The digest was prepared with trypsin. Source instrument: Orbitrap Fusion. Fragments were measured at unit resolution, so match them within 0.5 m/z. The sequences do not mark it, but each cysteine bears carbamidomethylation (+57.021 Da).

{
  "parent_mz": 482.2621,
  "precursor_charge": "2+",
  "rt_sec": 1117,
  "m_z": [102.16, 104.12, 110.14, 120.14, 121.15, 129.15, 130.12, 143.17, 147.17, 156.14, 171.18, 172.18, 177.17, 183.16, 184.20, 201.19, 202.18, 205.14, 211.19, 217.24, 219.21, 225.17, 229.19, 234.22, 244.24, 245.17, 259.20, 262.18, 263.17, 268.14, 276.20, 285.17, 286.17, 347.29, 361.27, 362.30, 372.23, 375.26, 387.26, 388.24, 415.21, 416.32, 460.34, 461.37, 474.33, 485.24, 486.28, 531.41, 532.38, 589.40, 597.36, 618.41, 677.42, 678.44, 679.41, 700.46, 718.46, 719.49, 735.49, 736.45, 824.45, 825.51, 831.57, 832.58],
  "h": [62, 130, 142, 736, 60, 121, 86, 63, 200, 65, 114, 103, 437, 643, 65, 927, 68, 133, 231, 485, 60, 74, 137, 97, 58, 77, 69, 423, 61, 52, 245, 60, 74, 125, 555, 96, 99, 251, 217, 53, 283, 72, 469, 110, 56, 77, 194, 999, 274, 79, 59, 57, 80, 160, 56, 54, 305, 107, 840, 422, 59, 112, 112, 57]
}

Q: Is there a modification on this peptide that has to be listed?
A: Nope.

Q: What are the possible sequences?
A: EVGFAVVDK
Conf.: secure, 99%

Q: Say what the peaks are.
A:
147.17	y1
262.18	y2
361.27	y3
460.34	y4
531.41	y5
678.44	y6
735.49	y7
229.19	b2
286.17	b3
129.15	y1-H2O
244.24	y2-H2O
245.17	y2-NH3
718.46	y7-NH3
211.19	b2-H2O
268.14	b3-H2O
415.21	b4-H2O
486.28	b5-H2O
102.16	a1
201.19	a2
120.14	imm F
362.30	y3 isotope
416.32	b4-H2O isotope
461.37	y4 isotope
532.38	y5 isotope
679.41	y6 isotope
719.49	y7-NH3 isotope
736.45	y7 isotope

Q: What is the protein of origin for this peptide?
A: Uncharacterized protein (Nmar_0478, A9A188), residues 154 to 162.

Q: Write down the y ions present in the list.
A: y1, y2, y3, y4, y5, y6 and y7.